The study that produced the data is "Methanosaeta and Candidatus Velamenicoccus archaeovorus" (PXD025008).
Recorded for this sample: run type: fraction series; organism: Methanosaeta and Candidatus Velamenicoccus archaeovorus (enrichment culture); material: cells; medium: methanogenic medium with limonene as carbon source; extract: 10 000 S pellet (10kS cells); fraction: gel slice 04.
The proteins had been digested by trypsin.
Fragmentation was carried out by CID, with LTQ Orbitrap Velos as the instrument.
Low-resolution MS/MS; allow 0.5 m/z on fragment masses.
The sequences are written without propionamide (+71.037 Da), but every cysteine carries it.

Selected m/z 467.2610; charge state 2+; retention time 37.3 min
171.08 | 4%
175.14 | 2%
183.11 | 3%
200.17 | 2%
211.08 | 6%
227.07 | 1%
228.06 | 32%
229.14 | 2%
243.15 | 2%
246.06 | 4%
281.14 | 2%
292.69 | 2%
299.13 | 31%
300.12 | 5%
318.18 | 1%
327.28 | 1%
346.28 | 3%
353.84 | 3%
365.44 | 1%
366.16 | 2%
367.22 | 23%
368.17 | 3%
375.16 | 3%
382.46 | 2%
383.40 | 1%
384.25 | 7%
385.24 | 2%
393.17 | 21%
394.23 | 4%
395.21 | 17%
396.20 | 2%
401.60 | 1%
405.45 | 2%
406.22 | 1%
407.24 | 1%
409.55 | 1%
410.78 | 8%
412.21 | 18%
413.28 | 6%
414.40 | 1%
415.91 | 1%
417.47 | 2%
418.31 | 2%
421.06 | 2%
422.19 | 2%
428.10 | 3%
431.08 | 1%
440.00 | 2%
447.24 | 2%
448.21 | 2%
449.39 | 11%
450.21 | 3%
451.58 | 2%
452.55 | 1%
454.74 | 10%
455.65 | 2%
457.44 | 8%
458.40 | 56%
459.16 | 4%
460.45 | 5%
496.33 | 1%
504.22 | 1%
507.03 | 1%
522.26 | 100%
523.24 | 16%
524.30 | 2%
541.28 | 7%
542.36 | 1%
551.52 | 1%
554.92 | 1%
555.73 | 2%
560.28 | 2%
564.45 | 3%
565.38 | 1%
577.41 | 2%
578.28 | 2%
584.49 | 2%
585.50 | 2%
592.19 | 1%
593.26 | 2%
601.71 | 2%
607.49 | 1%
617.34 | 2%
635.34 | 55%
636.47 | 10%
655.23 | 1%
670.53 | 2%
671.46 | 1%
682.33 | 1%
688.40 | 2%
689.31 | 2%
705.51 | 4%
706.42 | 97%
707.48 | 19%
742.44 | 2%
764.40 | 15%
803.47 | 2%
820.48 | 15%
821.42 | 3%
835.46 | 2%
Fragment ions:
ion	m/z
y1	175.14
y2	246.06
y3	393.17
y4	522.26
y5	635.34
y6	706.42
y7	820.48
y7++	410.78
b2	228.06
b3	299.13
b4	412.21
b5	541.28
y3-H2O	375.16
y6-NH3	689.31
b2-NH3	211.08
b4-NH3	395.21
a2	200.17
a4	384.25
p-H2O++	458.40
b4-NH3 M+1	396.20
b4 M+1	413.28
b5 M+1	542.36
y5 M+1	636.47
y6 M+1	707.48
y7 M+1	821.42
Proposed peptide: INAIEFAR
Probability correct: 99%
Also possible: nothing close
Chemical formula: C42H68N12O12
Calculated monoisotopic mass: 932.5080 Da
Intensity explained: 71%
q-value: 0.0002
Neutral mass: 932.507 Da
Order not fixed by the main ion series: none